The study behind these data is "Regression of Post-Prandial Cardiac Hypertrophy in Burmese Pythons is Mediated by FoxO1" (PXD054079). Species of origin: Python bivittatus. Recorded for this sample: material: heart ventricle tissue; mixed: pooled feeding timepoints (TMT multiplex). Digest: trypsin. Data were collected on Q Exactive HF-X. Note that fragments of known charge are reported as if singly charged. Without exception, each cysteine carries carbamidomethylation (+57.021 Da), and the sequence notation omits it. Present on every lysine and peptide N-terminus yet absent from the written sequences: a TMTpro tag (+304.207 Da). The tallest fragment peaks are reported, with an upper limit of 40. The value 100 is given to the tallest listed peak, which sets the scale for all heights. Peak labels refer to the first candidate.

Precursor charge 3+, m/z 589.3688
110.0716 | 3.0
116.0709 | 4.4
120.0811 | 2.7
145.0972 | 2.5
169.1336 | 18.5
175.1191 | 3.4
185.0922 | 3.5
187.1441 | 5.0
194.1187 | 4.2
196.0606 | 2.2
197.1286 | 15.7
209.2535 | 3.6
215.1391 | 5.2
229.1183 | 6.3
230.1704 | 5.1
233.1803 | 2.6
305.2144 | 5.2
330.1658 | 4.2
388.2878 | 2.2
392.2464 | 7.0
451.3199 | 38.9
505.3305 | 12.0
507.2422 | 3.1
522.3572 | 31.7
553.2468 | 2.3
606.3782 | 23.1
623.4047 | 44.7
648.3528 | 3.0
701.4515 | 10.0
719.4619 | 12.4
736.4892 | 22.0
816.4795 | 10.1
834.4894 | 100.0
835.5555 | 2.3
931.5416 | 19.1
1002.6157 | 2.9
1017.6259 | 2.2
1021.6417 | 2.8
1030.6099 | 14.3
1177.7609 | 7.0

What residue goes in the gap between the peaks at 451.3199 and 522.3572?
Gap: 71.0373 | Match: alanine (A) | Residue mass: 71.0371

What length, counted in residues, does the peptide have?
Length: 11 residues.

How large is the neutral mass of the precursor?
Multiplying (m/z − 1.00728) by 3 gives a neutral mass of 1765.085 Da.

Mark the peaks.
451.3199 y1, 522.3572 y2, 623.4047 y3, 736.4892 y4, 835.5555 y5, 392.2464 b1, 505.3305 b2, 606.3782 b3, 719.4619 b4, 834.4894 b5, 931.5416 b6, 1030.6099 b7, 701.4515 b4-H2O, 816.4795 b5-H2O, 1002.6157 a7, 169.1336 int(PV-CO), 187.1441 int(LT-CO), 197.1286 int(PV), 215.1391 int(LT), 229.1183 int(LD), 330.1658 int(TLD), 305.2144 intact tag

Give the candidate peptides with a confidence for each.
SLTLDPVITAK, probability 99%

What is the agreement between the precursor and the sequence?
Calc. m/z 589.3688, error 0.0 ppm.

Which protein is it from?
Heat shock 70 kDa protein 4 (HSPA4, A0A9F2KW62), residues 652 to 662.

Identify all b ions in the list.
b1, b2, b3, b4, b5, b6 and b7.

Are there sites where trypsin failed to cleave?
The peptide contains none.